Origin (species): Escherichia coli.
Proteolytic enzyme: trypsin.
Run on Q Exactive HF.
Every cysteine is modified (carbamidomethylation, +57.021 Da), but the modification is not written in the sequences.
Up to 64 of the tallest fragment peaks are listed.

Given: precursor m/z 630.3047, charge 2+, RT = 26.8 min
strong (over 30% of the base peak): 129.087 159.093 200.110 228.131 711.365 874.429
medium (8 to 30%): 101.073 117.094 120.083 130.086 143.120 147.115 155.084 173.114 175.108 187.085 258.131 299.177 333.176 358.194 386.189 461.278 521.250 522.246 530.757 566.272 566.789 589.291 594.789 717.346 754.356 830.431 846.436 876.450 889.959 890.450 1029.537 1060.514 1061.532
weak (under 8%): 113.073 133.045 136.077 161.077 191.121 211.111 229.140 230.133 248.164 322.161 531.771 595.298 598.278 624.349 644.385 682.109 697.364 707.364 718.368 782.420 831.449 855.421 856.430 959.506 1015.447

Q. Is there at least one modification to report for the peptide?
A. None to report.

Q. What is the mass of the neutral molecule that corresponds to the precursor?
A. Result 1258.595 Da; calc: (m/z − 1.00728) × 2.

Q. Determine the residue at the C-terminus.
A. The residue is lysine (K).

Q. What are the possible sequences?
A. AGAWYSYKGEK
Confidence: near certain

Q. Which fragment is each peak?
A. 101.073: a2 | 130.086: y1-NH3 | 136.077: imm. Y | 147.115: y1 | 159.093: imm. W | 333.176: y3 | 386.189: b4 | 461.278: y4 | 522.246: y8-NH3^2 | 530.757: y8^2 | 566.272: y9^2 | 594.789: y10^2 | 711.365: y6 | 856.430: y7-H2O | 874.429: y7 | 1060.514: y8

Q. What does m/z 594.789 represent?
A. m/z 594.789 is y10^2: the last 10 residues (GAWYSYKGEK), charge 2+.

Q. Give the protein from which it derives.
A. Protein RecA (recA, P0A7G8), residues 288 to 298.